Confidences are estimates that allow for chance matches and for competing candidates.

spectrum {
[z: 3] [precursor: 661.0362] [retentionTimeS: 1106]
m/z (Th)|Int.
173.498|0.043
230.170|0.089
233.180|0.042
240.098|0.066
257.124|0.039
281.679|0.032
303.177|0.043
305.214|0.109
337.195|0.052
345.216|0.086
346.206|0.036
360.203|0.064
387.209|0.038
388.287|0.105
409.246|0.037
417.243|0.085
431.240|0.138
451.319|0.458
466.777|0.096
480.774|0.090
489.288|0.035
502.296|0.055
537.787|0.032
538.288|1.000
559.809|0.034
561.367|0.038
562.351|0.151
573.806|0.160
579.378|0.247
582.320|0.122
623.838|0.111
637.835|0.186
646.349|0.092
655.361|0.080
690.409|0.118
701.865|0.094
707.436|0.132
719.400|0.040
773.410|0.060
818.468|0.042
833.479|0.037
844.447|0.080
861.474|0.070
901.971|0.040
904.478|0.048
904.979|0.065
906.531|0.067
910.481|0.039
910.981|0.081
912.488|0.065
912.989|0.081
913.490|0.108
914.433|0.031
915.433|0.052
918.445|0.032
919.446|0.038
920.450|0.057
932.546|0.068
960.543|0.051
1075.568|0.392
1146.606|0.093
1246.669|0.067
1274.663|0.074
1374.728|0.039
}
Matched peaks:
451.319  y1+
579.378  y2+
707.436  y3+
906.531  y5+
719.400  b3+
360.203  b3++
861.474  b5+
431.240  b5++
960.543  b6+
480.774  b6++
1075.568  b7+
538.288  b7++
1146.606  b8+
573.806  b8++
1274.663  b9+
637.835  b9++
701.865  b10++
561.367  y2-H2O+
562.351  y2-NH3+
281.679  y2-NH3++
690.409  y3-NH3+
818.468  y4-NH3+
1374.728  y10-NH3+
773.410  b4-NH3+
387.209  b4-NH3++
844.447  b5-NH3+
833.479  a5+
932.546  a6+
1246.669  a9+
655.361  prec-NH3+++
257.124  internal QQ
305.214  intact tag
Interpretation: [+304.2071]-REEAAVDAQQQK[+304.2071]
Match confidence: almost certain, 99%
Modifications: a TMTpro tag on the N-terminus and a TMTpro tag on K12
Calculated monoisotopic mass: 1980.0885 Da
Precursor mass error: -0.9 ppm
Intensity explained: 69%

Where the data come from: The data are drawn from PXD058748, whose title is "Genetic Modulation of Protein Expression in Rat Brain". The sample is from Rattus norvegicus. The sample: material: whole brain. The enzyme used for digestion was trypsin. These are HCD spectra acquired on Orbitrap Fusion.